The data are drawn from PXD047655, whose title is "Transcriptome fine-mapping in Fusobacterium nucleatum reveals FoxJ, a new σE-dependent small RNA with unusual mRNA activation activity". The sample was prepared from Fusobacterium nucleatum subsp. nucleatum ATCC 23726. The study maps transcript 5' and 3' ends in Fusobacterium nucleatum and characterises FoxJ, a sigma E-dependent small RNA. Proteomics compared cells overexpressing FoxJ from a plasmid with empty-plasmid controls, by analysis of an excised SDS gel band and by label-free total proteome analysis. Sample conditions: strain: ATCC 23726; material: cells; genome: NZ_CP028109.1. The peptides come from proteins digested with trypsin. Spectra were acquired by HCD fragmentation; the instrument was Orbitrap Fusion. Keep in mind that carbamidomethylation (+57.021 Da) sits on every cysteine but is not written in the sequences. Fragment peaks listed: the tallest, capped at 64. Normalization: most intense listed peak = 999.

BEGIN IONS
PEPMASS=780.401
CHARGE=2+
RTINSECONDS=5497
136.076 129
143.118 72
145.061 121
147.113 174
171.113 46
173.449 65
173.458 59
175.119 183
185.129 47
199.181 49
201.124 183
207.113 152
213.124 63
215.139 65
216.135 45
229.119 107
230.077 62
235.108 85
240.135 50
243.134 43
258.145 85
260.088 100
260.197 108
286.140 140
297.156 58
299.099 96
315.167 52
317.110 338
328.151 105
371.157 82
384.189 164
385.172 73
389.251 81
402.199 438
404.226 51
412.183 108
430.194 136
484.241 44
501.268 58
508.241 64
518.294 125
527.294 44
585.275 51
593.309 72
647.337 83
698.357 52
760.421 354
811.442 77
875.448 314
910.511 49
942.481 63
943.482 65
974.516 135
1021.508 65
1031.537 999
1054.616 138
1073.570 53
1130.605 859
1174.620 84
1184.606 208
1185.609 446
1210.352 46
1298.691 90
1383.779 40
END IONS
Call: SGDGIVGVDIEETIR, probability 99%
Modifications: none
Chemical formula: C65H110N18O26
Share of listed intensity explained: 60%
Cleavages seen: 12 of 14
Labelled peaks:
* 1031.54 = y(9)
* 1130.61 = y(10)
* 402.20 = a(5)
* 760.42 = y(6)
* 317.11 = b(4)
* 875.45 = y(7)
* 201.12 = internal DI-CO
* 175.12 = y(1)
* 286.14 = internal DGI
* 430.19 = b(5)
* 974.52 = y(8)
* 518.29 = y(4)
* 145.06 = b(2)
* 412.18 = b(5)-H2O
* 229.12 = internal DI
* 260.09 = b(3)
* 299.10 = b(4)-H2O
* 647.34 = y(5)
* 389.25 = y(3)
* 143.12 = internal GI-CO
* 215.14 = internal TI
* 230.08 = internal GDG
* 501.27 = y(4)-NH3
* 171.11 = internal GI
* 243.13 = internal IE